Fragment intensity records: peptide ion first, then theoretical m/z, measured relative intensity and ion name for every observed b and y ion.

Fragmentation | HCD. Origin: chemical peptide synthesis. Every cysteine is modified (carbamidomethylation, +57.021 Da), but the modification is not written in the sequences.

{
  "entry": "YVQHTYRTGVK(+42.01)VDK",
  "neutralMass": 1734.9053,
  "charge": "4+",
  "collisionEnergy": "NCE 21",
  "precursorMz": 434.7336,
  "msms": [[147.113, 4, "y1"], [262.140, 2, "y2"], [263.139, 10, "b2"], [264.632, 4, "b4++"], [266.160, 1, "y4++"], [361.208, 5, "y3"], [403.559, 3, "y10+++"], [449.246, 6, "y11+++"], [459.242, 4, "b11+++"], [472.780, 1, "y8++"], [491.932, 53, "y12+++"], [492.265, 35, "b12+++"], [524.955, 100, "y13+++"], [530.607, 1, "b13+++"], [531.314, 3, "y4"], [553.773, 2, "b9++"], [554.311, 7, "y9++"], [603.307, 5, "b10++"], [604.835, 14, "y10++"], [673.365, 12, "y11++"], [688.359, 6, "b11++"], [737.394, 1, "y12++"], [737.894, 1, "b12++"]]
}

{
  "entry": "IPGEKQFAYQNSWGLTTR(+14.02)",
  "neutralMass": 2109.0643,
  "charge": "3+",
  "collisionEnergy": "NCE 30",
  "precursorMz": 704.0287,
  "msms": [[189.135, 6, "y1"], [211.144, 3, "b2"], [290.182, 3, "y2"], [374.211, 3, "y6++"], [391.230, 15, "y3"], [504.314, 12, "y4"], [517.769, 2, "b9++"], [561.336, 100, "y5"], [581.798, 6, "b10++"], [638.820, 6, "b11++"], [682.336, 8, "b12++"], [747.415, 57, "y6"], [834.447, 36, "y7"], [857.439, 2, "y14++"], [871.467, 15, "b8"], [948.490, 44, "y8"], [950.471, 8, "y16++"], [998.997, 21, "y17++"], [1034.531, 12, "b9"], [1076.548, 13, "y9"], [1239.612, 7, "y10"], [1363.664, 2, "b12"]]
}

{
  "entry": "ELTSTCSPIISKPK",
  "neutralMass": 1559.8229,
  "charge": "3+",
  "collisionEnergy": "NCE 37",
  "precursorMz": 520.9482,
  "msms": [[147.113, 16, "y1"], [243.134, 17, "b2"], [244.166, 100, "y2"], [286.692, 3, "y5++"], [343.234, 2, "y6++"], [344.182, 4, "b3"], [372.261, 19, "y3"], [391.760, 24, "y7++"], [431.214, 1, "b4"], [435.276, 6, "y8++"], [459.293, 64, "y4"], [515.292, 9, "y9++"], [565.816, 8, "y10++"], [572.377, 97, "y5"], [609.332, 6, "y11++"], [659.855, 4, "y12++"], [685.461, 27, "y6"], [782.513, 79, "y7"], [869.545, 38, "y8"], [1029.576, 18, "y9"], [1130.624, 4, "y10"]]
}

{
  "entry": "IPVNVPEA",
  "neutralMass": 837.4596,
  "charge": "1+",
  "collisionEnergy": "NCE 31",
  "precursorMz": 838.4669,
  "msms": [[211.144, 16, "b2"], [219.098, 2, "y2"], [310.213, 12, "b3"], [316.150, 64, "y3"], [415.219, 8, "y4"], [424.255, 100, "b4"], [523.324, 70, "b5"], [620.377, 1, "b6"], [725.383, 4, "y7"], [749.419, 2, "b7"]]
}

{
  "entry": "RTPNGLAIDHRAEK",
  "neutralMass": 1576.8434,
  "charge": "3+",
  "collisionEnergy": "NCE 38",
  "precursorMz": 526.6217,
  "msms": [[147.113, 19, "y1"], [235.130, 6, "b4++"], [258.156, 7, "b2"], [263.640, 12, "b5++"], [276.155, 2, "y2"], [320.182, 1, "b6++"], [320.680, 22, "y5++"], [347.193, 3, "y3"], [355.701, 2, "b7++"], [378.193, 6, "y6++"], [434.735, 6, "y7++"], [469.252, 7, "b4"], [470.254, 7, "y8++"], [503.294, 6, "y4"], [526.273, 100, "b5"], [616.336, 3, "b11++"], [639.357, 28, "b6"], [640.353, 66, "y5"], [660.855, 2, "y12++"], [710.394, 35, "b7"], [716.376, 4, "b13++"], [755.379, 32, "y6"], [868.464, 13, "y7"], [938.505, 11, "b9"], [939.501, 23, "y8"], [1052.585, 1, "y9"]]
}

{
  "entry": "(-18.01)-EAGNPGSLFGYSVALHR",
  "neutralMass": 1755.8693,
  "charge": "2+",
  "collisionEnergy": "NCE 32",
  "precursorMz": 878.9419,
  "msms": [[175.119, 29, "y1"], [183.076, 3, "b2"], [312.178, 30, "y2"], [354.141, 71, "b4"], [425.262, 18, "y3"], [451.194, 12, "b5"], [496.299, 29, "y4"], [508.215, 34, "b6"], [525.280, 3, "y9++"], [581.822, 2, "y10++"], [595.247, 16, "b7"], [595.367, 12, "y5"], [625.338, 2, "y11++"], [653.849, 2, "y12++"], [682.399, 40, "y6"], [702.375, 58, "y13++"], [708.331, 3, "b8"], [845.463, 20, "y7"], [855.400, 2, "b9"], [902.484, 97, "y8"], [912.421, 2, "b10"], [1049.553, 100, "y9"], [1162.637, 39, "y10"], [1249.669, 28, "y11"], [1306.690, 18, "y12"], [1403.743, 23, "y13"]]
}

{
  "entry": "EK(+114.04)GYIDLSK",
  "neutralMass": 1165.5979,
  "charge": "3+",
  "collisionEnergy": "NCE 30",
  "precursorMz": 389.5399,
  "msms": [[147.113, 33, "y1"], [234.145, 75, "y2"], [288.174, 3, "y5++"], [347.229, 34, "y3"], [372.188, 8, "b2"], [462.256, 100, "y4"], [575.340, 31, "y5"], [592.273, 9, "b4"], [738.403, 3, "y6"], [795.425, 10, "y7"]]
}

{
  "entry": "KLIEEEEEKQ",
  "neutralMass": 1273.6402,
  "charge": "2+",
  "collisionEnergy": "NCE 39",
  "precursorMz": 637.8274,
  "msms": [[147.076, 100, "y1"], [242.186, 29, "b2"], [275.171, 76, "y2"], [355.270, 29, "b3"], [404.214, 19, "y3"], [484.313, 10, "b4"], [533.257, 5, "y4"], [613.356, 5, "b5"], [662.299, 5, "y5"], [742.398, 10, "b6"], [791.342, 5, "y6"], [871.441, 10, "b7"], [920.384, 10, "y7"], [1000.483, 10, "b8"], [1033.468, 10, "y8"]]
}

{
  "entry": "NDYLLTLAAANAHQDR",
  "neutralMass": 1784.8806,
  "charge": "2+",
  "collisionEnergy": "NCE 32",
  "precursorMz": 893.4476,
  "msms": [[175.119, 10, "y1"], [230.077, 29, "b2"], [290.146, 3, "y2"], [393.140, 100, "b3"], [418.204, 6, "y3"], [506.225, 33, "b4"], [533.773, 2, "y10++"], [555.263, 10, "y4"], [584.297, 4, "y11++"], [619.309, 8, "b5"], [626.300, 8, "y5"], [640.839, 5, "y12++"], [697.381, 2, "y13++"], [720.356, 7, "b6"], [740.343, 16, "y6"], [811.381, 32, "y7"], [882.418, 58, "y8"], [904.477, 2, "b8"], [953.455, 89, "y9"], [1066.539, 53, "y10"], [1167.587, 85, "y11"], [1280.671, 49, "y12"], [1393.755, 14, "y13"]]
}

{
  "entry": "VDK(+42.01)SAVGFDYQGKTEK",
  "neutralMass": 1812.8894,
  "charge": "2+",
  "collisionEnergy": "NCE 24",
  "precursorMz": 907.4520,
  "msms": [[147.113, 2, "y1"], [276.155, 3, "y2"], [377.203, 5, "y3"], [385.208, 22, "b3"], [472.240, 15, "b4"], [543.277, 26, "b5"], [562.320, 13, "y5"], [642.346, 19, "b6"], [690.378, 3, "y6"], [699.367, 3, "b7"], [715.352, 3, "y13++"], [800.404, 68, "y14++"], [834.399, 9, "b15++"], [853.441, 19, "y7"], [857.918, 10, "y15++"], [961.463, 4, "b9"], [968.468, 20, "y8"], [1115.537, 13, "y9"], [1172.558, 100, "y10"], [1271.627, 43, "y11"], [1342.664, 20, "y12"], [1429.696, 21, "y13"]]
}

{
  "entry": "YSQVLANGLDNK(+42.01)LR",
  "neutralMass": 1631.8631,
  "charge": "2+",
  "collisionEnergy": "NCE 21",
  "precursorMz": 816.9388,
  "msms": [[175.119, 16, "y1"], [288.203, 10, "y2"], [379.161, 32, "b3"], [458.309, 6, "y3"], [478.230, 44, "b4"], [572.352, 15, "y4"], [578.328, 1, "y10++"], [591.314, 36, "b5"], [627.862, 3, "y11++"], [662.351, 29, "b6"], [687.378, 27, "y5"], [691.891, 23, "y12++"], [735.407, 5, "y13++"], [776.394, 12, "b7"], [800.462, 11, "y6"], [833.415, 4, "b8"], [857.484, 53, "y7"], [946.499, 8, "b9"], [971.527, 73, "y8"], [1042.564, 100, "y9"], [1061.526, 16, "b10"], [1155.648, 71, "y10"], [1175.569, 2, "b11"], [1254.716, 19, "y11"], [1345.675, 3, "b12"], [1458.759, 6, "b13"]]
}